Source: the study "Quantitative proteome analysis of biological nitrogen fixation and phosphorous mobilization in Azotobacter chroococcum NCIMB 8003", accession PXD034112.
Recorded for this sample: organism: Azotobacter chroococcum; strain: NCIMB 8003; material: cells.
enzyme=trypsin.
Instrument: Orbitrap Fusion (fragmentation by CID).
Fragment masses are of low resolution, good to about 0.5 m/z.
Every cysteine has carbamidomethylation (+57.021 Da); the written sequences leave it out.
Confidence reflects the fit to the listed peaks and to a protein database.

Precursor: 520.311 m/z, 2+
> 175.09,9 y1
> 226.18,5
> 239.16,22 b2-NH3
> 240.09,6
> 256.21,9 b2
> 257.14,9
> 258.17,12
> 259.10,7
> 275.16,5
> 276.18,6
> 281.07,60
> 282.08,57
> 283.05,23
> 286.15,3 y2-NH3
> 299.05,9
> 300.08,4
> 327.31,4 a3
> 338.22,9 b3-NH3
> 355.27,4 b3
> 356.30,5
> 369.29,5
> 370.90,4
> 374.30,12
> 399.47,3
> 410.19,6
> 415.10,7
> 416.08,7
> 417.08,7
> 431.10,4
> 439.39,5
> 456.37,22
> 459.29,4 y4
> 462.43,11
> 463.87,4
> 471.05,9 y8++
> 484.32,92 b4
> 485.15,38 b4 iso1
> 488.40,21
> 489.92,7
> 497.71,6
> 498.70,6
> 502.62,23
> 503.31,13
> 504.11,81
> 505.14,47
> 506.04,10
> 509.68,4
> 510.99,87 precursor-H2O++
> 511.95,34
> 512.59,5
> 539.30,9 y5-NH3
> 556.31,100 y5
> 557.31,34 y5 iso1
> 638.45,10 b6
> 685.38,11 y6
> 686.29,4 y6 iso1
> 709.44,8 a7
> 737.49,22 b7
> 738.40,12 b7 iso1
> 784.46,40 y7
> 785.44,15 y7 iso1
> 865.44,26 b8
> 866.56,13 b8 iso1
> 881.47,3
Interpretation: VRVEPGVQR (prob. 99%)
PTMs: none
Calculated monoisotopic mass: 1038.5934 Da
Cleavages seen: 8 of 8
Residues the ladder does not order: none